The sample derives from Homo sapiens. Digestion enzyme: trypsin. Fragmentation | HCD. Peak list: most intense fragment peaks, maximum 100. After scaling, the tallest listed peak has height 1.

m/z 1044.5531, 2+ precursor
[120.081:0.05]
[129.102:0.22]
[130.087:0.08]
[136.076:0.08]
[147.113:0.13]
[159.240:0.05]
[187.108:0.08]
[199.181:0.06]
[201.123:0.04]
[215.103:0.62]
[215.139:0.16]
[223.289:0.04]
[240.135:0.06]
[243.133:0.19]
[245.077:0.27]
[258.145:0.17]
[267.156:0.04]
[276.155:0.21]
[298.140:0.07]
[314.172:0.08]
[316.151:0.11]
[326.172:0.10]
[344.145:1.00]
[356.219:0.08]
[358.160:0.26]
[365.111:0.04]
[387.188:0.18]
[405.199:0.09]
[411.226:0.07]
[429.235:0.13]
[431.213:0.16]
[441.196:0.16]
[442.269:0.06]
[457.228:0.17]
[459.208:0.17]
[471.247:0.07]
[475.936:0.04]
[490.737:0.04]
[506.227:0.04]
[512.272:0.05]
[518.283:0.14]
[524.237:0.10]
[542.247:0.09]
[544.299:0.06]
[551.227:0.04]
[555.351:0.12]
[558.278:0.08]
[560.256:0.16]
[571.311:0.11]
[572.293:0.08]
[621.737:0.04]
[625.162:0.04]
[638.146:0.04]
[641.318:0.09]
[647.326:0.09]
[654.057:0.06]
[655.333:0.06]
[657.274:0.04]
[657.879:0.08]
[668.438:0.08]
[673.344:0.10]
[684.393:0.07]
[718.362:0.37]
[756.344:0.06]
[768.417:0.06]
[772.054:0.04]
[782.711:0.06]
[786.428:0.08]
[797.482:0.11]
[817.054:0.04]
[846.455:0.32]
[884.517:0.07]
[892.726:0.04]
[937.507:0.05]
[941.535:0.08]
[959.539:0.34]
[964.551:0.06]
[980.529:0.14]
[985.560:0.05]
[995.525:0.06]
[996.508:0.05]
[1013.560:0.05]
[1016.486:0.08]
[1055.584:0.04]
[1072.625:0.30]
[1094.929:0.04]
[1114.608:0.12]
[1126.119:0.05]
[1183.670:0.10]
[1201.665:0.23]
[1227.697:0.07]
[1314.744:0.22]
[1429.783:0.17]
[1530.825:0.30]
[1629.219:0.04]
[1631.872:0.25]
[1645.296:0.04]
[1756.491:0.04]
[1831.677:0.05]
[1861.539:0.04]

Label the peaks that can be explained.
147.113,y1+ +K
276.155,y2+ +E
405.199,y3+ +E
518.283,y4+ +I
647.326,y5+ +E
718.362,y6+ +A
846.455,y7+ +K
959.539,y8+ +L
1072.625,y9+ +I
1201.665,y10+ +E
1314.744,y11+ +L
657.879,y11++
1429.783,y12+ +D
1530.825,y13+ +T
1631.872,y14+ +T
937.507,y16++ +EL
215.103,b2+ +VD
344.145,b3+ +E
457.228,b4+ +L
558.278,b5+ +T
1016.486,b9+
129.102,y1-H2O+
130.087,y1-NH3+
258.145,y2-H2O+
387.188,y3-H2O+
941.535,y8-H2O+
641.318,b6-H2O+
756.344,b7-H2O+
187.108,a2+
316.151,a3+
429.235,a4+
215.139,int LT
243.133,int EL
245.077,int DE
314.172,int AEI
356.219,int LEI
358.160,int DEL
431.213,int LTTD
442.269,int LKAE
459.208,int DELT
471.247,int DLEI

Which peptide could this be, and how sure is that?
1) VDELTTDLEILKAEIEEK, 99%

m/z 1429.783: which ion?
The annotation at m/z 1429.783 is y12+, which stands for the last 12 residues (DLEILKAEIEEK), charge 1+.

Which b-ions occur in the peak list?
b2, b3, b4, b5 and b9.

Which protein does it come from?
Dynactin subunit 1 (DCTN1, Q14203), residues 332 to 349.